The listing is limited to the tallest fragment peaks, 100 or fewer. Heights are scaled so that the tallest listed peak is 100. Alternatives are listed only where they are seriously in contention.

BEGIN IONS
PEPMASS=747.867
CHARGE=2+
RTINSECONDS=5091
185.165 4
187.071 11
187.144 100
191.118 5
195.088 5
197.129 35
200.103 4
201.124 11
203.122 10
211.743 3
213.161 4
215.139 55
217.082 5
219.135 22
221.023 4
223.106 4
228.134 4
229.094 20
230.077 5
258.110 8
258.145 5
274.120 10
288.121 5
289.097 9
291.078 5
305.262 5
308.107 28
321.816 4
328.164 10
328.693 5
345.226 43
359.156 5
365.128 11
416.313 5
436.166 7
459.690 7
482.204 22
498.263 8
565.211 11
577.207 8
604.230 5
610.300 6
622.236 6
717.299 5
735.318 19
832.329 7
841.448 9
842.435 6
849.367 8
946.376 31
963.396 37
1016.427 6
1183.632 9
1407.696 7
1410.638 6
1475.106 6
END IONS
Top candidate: FC(cam)GAEGLNNVITLS
How sure: 99%
Modified residues: carbamidomethylation on C2 | Intensity explained: 34% | Bond coverage: 9 of 13 | Observed mass: 1493.719 Da | Termini: one end was not made by the enzyme | Residues whose order the peaks leave open: F1-C2, V10-T12, L13-S14
Annotation:
mz,ion
963.396,b9
946.376,b9-NH3
308.107,b2
219.135,y2
735.318,b7
365.128,b3
201.124,y2-H2O
565.211,b5
328.164,NNV internal
289.097,C(cam)GA internal
849.367,b8
258.110,GAE internal
436.166,b4
832.329,b8-NH3
622.236,b6
604.230,b6-H2O
717.299,b7-H2O

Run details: Recorded for this sample: organism: Escherichia coli prey with Bdellovibrio bacteriovorus predator; strain: B. bacteriovorus HD100 Δbd0875 on E. coli S17-1; material: empty bdelloplasts enriched by Percoll gradient; genotype: predator deletion of bd0875 (MIDAS adhesin). Protease: trypsin. Measured on Q Exactive (HCD).